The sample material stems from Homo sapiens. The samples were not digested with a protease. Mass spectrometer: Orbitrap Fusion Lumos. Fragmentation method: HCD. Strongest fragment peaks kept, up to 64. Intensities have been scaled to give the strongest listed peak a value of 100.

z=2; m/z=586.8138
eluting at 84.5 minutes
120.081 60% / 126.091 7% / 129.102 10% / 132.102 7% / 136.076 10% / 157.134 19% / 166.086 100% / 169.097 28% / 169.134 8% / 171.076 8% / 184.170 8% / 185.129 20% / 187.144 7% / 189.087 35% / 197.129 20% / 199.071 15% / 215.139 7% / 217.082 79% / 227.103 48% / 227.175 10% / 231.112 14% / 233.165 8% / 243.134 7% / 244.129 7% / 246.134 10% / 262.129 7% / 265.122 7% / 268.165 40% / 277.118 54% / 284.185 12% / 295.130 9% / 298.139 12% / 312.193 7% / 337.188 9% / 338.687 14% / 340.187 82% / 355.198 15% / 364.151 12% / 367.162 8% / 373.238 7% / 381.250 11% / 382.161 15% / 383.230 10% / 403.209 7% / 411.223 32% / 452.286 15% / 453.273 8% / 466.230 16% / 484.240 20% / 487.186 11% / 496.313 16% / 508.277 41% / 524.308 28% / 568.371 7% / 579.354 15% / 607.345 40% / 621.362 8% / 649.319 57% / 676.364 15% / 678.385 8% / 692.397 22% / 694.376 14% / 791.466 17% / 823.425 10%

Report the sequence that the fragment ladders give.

Given a precursor m/z of 586.8138 and a charge of 2+, the neutral mass equals 1171.613 Da.

y series, reading in from the C-terminus, initial value water plus a proton (19.018):
y1 166.086: +147.068 = F
y2 295.130: +129.044 = E
y3 382.161: +87.031 = S
y? 649.319: +267.158 = a gap of unknown composition
From the last y ion to the intact peptide (MH+): 523.30 = a gap of unknown composition

b fragments, read from the N-terminus, starting with one proton (1.007):
b2 185.129: +184.122 = a gap that may be A + L/I (this step gives no order)
b4 411.223: +226.094 = a gap that may be E + P (this step gives no order)
b5 524.308: +113.085 = L/I
b6 621.362: +97.054 = P
b7 692.397: +71.035 = A
b8 791.466: +99.069 = V
Subtract the last b ion from the whole peptide (MH+, less water): 363.14 = a gap of unknown composition

Together the steps give [gap 184.122][gap 226.094]LPAVSEF, with each open stretch written as its mass. I and L are not distinguished.

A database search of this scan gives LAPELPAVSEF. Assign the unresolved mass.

Gap 184.122 -> LA (184.121)
Gap 226.094 -> PE (226.095)
The peptide's calculated mass is 1171.612 Da.

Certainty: 99%
Peak identities: imm(F) 120.081 | a2 157.134 | y1 166.086 | b2 185.129 | internal PAV 268.165 | y2-H2O 277.118 | y2 295.130 | internal APE 298.139 | internal PEL 340.187 | internal PAVS 355.198 | y3-H2O 364.151 | internal LPAV 381.250 | y3 382.161 | a4 383.230 | b4 411.223 | internal PAVSE 484.240 | a5 496.313 | internal PELPA 508.277 | b5 524.308 | internal PELPAV 607.345 | b6 621.362 | y6 649.319 | b7 692.397 | b8 791.466